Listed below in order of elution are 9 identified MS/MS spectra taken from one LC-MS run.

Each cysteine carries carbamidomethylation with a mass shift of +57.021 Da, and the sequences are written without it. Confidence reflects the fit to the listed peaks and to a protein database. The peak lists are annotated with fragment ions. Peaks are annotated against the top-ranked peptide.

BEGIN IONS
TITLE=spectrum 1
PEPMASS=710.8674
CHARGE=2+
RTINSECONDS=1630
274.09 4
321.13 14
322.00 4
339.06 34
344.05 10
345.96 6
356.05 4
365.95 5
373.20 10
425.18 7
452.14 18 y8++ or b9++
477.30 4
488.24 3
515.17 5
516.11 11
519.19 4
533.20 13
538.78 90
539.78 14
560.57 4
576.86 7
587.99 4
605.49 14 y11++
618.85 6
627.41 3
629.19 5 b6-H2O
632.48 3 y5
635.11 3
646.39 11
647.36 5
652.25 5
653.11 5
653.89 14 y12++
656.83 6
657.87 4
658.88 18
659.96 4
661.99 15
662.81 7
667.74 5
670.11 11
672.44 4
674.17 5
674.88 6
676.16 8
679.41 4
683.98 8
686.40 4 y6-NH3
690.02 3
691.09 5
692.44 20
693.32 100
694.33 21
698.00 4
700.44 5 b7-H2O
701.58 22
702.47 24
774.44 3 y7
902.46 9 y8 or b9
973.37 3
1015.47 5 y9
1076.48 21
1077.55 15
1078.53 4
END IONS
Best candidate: NPGHIQAALTENR
Confidence in the match: 0.99
Precursor mass error: -1.1 ppm | Matched intensity: 11% | Bonds covered: 5 of 12 | Observed mass: 1419.720 Da | Residues the ladder does not order: G3-H4, I5-Q6, L9-R13

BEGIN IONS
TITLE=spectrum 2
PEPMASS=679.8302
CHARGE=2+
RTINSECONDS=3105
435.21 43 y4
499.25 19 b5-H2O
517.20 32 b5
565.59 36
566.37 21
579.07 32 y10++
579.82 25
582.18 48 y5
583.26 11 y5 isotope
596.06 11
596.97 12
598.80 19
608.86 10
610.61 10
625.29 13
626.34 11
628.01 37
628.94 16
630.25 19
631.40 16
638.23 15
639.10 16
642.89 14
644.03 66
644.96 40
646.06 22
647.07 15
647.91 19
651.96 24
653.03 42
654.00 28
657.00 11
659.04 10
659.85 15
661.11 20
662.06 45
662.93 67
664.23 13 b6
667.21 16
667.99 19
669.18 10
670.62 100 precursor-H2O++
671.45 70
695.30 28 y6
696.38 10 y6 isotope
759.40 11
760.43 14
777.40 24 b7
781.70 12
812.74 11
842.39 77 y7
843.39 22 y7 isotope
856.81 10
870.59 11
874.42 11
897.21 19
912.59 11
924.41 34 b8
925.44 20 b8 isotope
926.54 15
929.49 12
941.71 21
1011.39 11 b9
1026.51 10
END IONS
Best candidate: SDSQVFLFSNSK
Confidence in the match: 0.99
Precursor mass error: -4.1 ppm | Matched intensity: 34% | Bonds covered: 6 of 11 | Observed mass: 1357.646 Da | Residues the ladder does not order: S1-D2, S3-V5, N10-K12

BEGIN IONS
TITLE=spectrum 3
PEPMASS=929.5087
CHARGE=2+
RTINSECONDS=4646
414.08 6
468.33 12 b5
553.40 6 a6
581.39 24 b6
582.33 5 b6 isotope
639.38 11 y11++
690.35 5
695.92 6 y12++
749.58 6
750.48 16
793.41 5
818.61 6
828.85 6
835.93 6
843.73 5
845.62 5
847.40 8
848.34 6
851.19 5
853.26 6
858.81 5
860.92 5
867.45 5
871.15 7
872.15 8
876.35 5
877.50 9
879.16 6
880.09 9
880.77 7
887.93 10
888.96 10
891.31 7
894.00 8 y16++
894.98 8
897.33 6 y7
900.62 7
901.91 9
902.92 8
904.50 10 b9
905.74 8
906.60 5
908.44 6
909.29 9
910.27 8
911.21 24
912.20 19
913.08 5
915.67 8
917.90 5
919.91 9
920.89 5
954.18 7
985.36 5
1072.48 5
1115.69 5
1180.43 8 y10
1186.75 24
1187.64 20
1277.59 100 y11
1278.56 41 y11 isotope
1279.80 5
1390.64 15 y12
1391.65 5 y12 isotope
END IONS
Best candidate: ALLAVLPPEGDFPYTVR
Confidence in the match: 0.90
Precursor mass error: -0.4 ppm | Matched intensity: 39% | Bonds covered: 6 of 16 | Observed mass: 1857.003 Da | Residues the ladder does not order: L2-V5, P8-E9, D11-R17

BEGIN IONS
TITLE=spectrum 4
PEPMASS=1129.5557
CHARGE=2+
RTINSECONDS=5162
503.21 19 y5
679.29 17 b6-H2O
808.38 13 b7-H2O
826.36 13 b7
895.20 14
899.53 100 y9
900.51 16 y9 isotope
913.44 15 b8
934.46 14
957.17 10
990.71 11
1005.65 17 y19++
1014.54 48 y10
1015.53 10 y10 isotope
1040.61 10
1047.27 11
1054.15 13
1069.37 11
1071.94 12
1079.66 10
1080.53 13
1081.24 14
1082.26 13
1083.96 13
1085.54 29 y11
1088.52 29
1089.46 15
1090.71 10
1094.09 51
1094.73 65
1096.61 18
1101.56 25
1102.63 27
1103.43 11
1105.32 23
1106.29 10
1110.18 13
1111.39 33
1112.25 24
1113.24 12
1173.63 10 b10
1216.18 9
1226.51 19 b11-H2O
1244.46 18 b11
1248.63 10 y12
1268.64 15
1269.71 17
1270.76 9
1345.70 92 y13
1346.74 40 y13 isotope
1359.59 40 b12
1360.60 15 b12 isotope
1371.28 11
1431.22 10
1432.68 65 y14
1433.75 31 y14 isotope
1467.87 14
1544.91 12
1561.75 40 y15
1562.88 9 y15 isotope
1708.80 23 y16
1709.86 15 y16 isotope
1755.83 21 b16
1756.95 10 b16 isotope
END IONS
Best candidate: FTMGLFESPYADPSLVGELGK
Confidence in the match: 0.99
Precursor mass error: -0.4 ppm | Matched intensity: 54% | Bonds covered: 10 of 20 | Observed mass: 2257.097 Da | Residues the ladder does not order: F1-T2, M3-L5, P13-V16, G17-K21

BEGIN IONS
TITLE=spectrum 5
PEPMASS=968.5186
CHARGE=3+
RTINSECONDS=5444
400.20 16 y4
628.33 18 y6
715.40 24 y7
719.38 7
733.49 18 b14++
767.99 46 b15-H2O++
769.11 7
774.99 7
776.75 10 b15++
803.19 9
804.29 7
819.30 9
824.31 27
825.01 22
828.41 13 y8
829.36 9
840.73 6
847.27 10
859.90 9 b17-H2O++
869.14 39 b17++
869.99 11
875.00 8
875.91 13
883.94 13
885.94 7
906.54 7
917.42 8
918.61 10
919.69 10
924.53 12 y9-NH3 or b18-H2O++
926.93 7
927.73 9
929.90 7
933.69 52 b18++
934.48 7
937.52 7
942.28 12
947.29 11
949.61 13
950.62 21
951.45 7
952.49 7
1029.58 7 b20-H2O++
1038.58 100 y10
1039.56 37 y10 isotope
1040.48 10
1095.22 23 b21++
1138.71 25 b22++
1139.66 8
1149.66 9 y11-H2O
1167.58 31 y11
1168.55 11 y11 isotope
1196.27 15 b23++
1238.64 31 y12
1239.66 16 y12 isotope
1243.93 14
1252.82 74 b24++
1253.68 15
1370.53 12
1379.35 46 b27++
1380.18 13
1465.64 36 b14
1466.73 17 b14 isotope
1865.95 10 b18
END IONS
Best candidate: MVLAASGLEHDELVSIAEPLLSDLPGVK
Confidence in the match: 0.90
Precursor mass error: -0.8 ppm | Matched intensity: 66% | Bonds covered: 11 of 27 | Observed mass: 2902.534 Da | Residues the ladder does not order: M1-V14, P19-L20, P25-V27

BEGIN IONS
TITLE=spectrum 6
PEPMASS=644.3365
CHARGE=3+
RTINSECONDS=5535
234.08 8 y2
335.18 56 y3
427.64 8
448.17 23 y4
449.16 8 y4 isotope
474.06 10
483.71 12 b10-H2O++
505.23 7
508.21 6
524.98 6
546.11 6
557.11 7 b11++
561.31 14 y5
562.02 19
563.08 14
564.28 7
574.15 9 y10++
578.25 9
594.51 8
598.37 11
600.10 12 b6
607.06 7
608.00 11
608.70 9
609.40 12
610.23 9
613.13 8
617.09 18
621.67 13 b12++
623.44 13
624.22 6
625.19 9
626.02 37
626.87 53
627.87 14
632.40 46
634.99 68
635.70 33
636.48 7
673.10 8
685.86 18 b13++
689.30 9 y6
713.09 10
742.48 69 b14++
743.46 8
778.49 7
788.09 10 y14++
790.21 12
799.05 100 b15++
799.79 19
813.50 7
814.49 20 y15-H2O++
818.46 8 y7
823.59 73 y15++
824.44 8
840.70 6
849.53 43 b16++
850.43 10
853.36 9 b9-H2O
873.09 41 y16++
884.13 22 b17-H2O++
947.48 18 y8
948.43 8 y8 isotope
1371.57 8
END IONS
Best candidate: DAVANELASLEEQLITSK
Confidence in the match: 0.99
Precursor mass error: -0.9 ppm | Matched intensity: 52% | Bonds covered: 12 of 17 | Observed mass: 1929.988 Da | Residues the ladder does not order: D1-A2, N5-E6, L7-A8, S9-L10, S17-K18

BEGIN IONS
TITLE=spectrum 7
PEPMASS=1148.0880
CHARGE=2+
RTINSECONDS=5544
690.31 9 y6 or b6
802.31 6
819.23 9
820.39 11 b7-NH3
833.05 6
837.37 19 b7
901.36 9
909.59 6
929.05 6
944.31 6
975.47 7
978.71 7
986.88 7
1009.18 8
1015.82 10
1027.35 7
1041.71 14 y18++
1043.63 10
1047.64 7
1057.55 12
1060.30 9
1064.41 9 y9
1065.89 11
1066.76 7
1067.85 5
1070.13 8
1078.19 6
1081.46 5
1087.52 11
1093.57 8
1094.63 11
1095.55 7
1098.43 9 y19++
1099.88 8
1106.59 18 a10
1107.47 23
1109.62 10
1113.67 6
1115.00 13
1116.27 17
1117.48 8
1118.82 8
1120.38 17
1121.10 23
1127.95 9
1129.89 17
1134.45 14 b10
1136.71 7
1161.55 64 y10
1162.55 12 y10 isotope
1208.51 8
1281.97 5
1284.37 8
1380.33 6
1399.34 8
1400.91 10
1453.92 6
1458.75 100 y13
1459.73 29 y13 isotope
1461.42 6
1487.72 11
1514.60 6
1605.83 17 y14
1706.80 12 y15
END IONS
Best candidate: VNFDITFPSIPCTLLSVDTR
Confidence in the match: 0.90
Precursor mass error: -0.1 ppm | Matched intensity: 43% | Bonds covered: 7 of 19 | Observed mass: 2294.161 Da | Residues the ladder does not order: F3-I5, P8-I10, C12-R20

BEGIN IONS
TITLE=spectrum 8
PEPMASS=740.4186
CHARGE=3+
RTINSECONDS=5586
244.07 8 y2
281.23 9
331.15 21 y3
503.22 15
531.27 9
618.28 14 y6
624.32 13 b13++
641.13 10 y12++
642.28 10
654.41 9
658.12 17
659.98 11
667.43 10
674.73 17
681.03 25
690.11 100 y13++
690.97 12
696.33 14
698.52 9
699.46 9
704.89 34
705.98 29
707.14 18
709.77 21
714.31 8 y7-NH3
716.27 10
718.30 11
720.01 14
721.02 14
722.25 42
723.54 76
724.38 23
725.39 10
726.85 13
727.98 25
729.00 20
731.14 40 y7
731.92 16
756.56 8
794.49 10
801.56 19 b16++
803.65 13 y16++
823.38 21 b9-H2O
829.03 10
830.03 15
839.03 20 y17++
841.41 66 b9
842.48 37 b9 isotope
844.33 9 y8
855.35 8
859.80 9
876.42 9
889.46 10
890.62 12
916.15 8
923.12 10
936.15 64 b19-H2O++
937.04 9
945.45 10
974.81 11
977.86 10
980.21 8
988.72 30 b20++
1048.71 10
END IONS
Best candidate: WAITAAGGIPPLVQILETGSPK
Confidence in the match: 0.90
Precursor mass error: -1.0 ppm | Matched intensity: 41% | Bonds covered: 10 of 21 | Observed mass: 2218.234 Da | Residues the ladder does not order: W1-A5, G7-I9, P11-V13, E17-G19, P21-K22

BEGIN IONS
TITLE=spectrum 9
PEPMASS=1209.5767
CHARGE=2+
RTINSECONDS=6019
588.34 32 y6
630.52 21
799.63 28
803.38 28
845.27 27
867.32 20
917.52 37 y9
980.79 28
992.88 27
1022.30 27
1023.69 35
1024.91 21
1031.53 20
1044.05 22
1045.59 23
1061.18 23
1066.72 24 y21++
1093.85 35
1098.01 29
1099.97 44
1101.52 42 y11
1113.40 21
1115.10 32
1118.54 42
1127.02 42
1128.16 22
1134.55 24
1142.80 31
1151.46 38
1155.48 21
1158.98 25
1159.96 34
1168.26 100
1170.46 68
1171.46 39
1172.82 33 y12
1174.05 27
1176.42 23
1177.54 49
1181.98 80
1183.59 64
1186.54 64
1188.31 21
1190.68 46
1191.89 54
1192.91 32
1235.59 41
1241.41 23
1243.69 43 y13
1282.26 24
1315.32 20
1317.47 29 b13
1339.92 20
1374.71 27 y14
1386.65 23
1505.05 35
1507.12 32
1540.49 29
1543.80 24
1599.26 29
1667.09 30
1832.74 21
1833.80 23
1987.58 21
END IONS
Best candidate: NGDGEITLDEMAAALDTLGLGADR
Confidence in the match: 0.90
Precursor mass error: +0.3 ppm | Matched intensity: 13% | Bonds covered: 7 of 23 | Observed mass: 2417.139 Da | Residues the ladder does not order: N1-D3, G4-E10, A14-L15, D16-L18, G19-R24

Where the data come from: Peptides were produced with trypsin as the protease. The technique used to fragment the peptides was CID. Fragments were measured at unit resolution, so match them within 0.5 m/z.